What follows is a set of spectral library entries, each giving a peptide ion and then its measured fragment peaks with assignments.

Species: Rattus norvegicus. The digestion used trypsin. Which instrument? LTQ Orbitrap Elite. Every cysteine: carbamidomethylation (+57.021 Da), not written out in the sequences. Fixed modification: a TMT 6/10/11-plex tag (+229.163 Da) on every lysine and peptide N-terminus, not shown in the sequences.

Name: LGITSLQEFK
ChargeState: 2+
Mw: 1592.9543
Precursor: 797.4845
peak_list:
  - mz: 102.100
    intensity: 4
  - mz: 102.125
    intensity: 3
  - mz: 110.071
    intensity: 10
  - mz: 120.081
    intensity: 8
    ion: "immonium F"
  - mz: 120.852
    intensity: 3
  - mz: 136.076
    intensity: 5
  - mz: 161.439
    intensity: 3
  - mz: 173.149
    intensity: 5
  - mz: 175.119
    intensity: 7
  - mz: 175.156
    intensity: 5
  - mz: 176.160
    intensity: 6
  - mz: 186.153
    intensity: 5
  - mz: 188.306
    intensity: 3
  - mz: 226.119
    intensity: 5
  - mz: 230.170
    intensity: 100
    ion: "cleaved tag"
  - mz: 231.446
    intensity: 3
  - mz: 241.986
    intensity: 3
  - mz: 248.181
    intensity: 8
  - mz: 263.106
    intensity: 8
  - mz: 286.959
    intensity: 3
  - mz: 313.244
    intensity: 3
  - mz: 315.260
    intensity: 14
    ion: "a1"
  - mz: 317.202
    intensity: 3
  - mz: 343.254
    intensity: 27
    ion: "b1"
  - mz: 345.198
    intensity: 7
  - mz: 376.276
    intensity: 33
    ion: "y1"
  - mz: 400.275
    intensity: 31
    ion: "b2"
  - mz: 429.090
    intensity: 12
  - mz: 485.366
    intensity: 11
    ion: "a3"
  - mz: 513.360
    intensity: 27
    ion: "b3"
  - mz: 523.344
    intensity: 23
    ion: "y2"
  - mz: 592.928
    intensity: 4
  - mz: 595.316
    intensity: 6
  - mz: 614.409
    intensity: 14
    ion: "b4"
  - mz: 652.394
    intensity: 9
    ion: "y3"
  - mz: 683.438
    intensity: 5
    ion: "b5-H2O"
  - mz: 701.439
    intensity: 17
    ion: "b5"
  - mz: 714.481
    intensity: 8
  - mz: 743.691
    intensity: 4
  - mz: 763.425
    intensity: 5
    ion: "y4-NH3"
  - mz: 765.480
    intensity: 5
  - mz: 775.480
    intensity: 5
  - mz: 780.447
    intensity: 15
    ion: "y4"
  - mz: 788.487
    intensity: 5
    ion: "prec-H2O++"
  - mz: 788.985
    intensity: 5
    ion: "prec-H2O++ isotope"
  - mz: 814.535
    intensity: 6
    ion: "b6"
  - mz: 893.545
    intensity: 7
  - mz: 942.597
    intensity: 8
  - mz: 980.568
    intensity: 13
    ion: "y6"
  - mz: 1071.649
    intensity: 9
  - mz: 1081.608
    intensity: 14
    ion: "y7"
  - mz: 1082.627
    intensity: 4
  - mz: 1194.717
    intensity: 5
  - mz: 1219.714
    intensity: 7
  - mz: 1251.747
    intensity: 14
  - mz: 1364.829
    intensity: 6
  - mz: 1418.847
    intensity: 4
  - mz: 1419.863
    intensity: 5
  - mz: 1421.865
    intensity: 5
  - mz: 1435.847
    intensity: 11
  - mz: 1436.873
    intensity: 20
  - mz: 1437.876
    intensity: 23
  - mz: 1438.854
    intensity: 20
  - mz: 1439.885
    intensity: 16
Confidence: 99%

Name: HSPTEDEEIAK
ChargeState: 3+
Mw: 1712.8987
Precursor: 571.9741
peak_list:
  - mz: 102.056
    intensity: 3
    ion: "immonium E"
  - mz: 175.119
    intensity: 3
  - mz: 230.170
    intensity: 15
    ion: "cleaved tag"
  - mz: 241.083
    intensity: 1
  - mz: 248.181
    intensity: 2
  - mz: 287.192
    intensity: 2
  - mz: 317.680
    intensity: 1
    ion: "b4-H2O++"
  - mz: 326.685
    intensity: 2
    ion: "b4++"
  - mz: 331.218
    intensity: 2
  - mz: 339.235
    intensity: 1
    ion: "a1"
  - mz: 367.229
    intensity: 4
    ion: "b1"
  - mz: 376.276
    intensity: 7
    ion: "y1"
  - mz: 399.712
    intensity: 1
  - mz: 426.266
    intensity: 1
    ion: "a2"
  - mz: 432.230
    intensity: 2
  - mz: 436.251
    intensity: 1
    ion: "b2-H2O"
  - mz: 439.714
    intensity: 2
    ion: "b6-H2O++"
  - mz: 444.312
    intensity: 100
  - mz: 444.587
    intensity: 1
  - mz: 445.630
    intensity: 2
  - mz: 447.313
    intensity: 14
    ion: "y2"
  - mz: 448.719
    intensity: 5
    ion: "b6++"
  - mz: 454.261
    intensity: 5
    ion: "b2"
  - mz: 473.329
    intensity: 4
  - mz: 513.241
    intensity: 1
    ion: "b7++"
  - mz: 538.292
    intensity: 1
  - mz: 539.313
    intensity: 3
  - mz: 539.342
    intensity: 2
  - mz: 540.826
    intensity: 2
  - mz: 560.397
    intensity: 4
    ion: "y3"
  - mz: 562.831
    intensity: 2
  - mz: 564.346
    intensity: 1
  - mz: 640.387
    intensity: 2
  - mz: 652.363
    intensity: 2
    ion: "b4"
  - mz: 689.439
    intensity: 2
    ion: "y4"
  - mz: 777.437
    intensity: 1
  - mz: 778.939
    intensity: 1
  - mz: 781.404
    intensity: 1
    ion: "b5"
  - mz: 896.432
    intensity: 3
    ion: "b6"
  - mz: 912.501
    intensity: 1
  - mz: 983.539
    intensity: 2
  - mz: 984.539
    intensity: 3
  - mz: 985.523
    intensity: 2
  - mz: 986.535
    intensity: 5
  - mz: 987.553
    intensity: 3
  - mz: 988.601
    intensity: 2
  - mz: 989.600
    intensity: 2
  - mz: 990.584
    intensity: 1
  - mz: 1154.514
    intensity: 1
    ion: "b8"
Confidence: 99%